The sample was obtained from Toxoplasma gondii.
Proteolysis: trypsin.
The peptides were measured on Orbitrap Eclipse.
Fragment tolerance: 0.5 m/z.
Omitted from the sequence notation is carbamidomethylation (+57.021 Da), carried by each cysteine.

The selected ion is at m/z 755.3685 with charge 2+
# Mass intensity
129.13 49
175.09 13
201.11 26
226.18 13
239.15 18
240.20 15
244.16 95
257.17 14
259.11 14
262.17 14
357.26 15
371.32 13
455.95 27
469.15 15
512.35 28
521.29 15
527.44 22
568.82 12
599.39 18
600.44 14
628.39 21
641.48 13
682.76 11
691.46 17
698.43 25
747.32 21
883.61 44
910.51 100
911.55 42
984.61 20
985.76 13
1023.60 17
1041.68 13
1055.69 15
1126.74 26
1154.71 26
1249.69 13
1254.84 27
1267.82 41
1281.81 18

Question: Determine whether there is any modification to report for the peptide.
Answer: No modifications to list.

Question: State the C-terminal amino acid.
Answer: R, that is, arginine.

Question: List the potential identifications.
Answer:
#1 EVSGNLPDVHAESR (99%)

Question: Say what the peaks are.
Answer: 175.09 -> y1 | 262.17 -> y2 | 599.39 -> y5 | 698.43 -> y6 | 910.51 -> y8 | 455.95 -> y8^2 | 1023.60 -> y9 | 512.35 -> y9^2 | 1281.81 -> y12 | 641.48 -> y12^2 | 469.15 -> b5-H2O | 201.11 -> a2

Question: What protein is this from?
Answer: RING-type domain-containing protein (TGME49_231930, S8GK70), residues 586 to 599.

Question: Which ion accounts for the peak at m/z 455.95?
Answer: m/z 455.95, ion y8^2, the last 8 residues (PDVHAESR), charge 2+.

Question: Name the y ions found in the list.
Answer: y1, y2, y5, y6, y8, y9 and y12.

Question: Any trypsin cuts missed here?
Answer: Zero.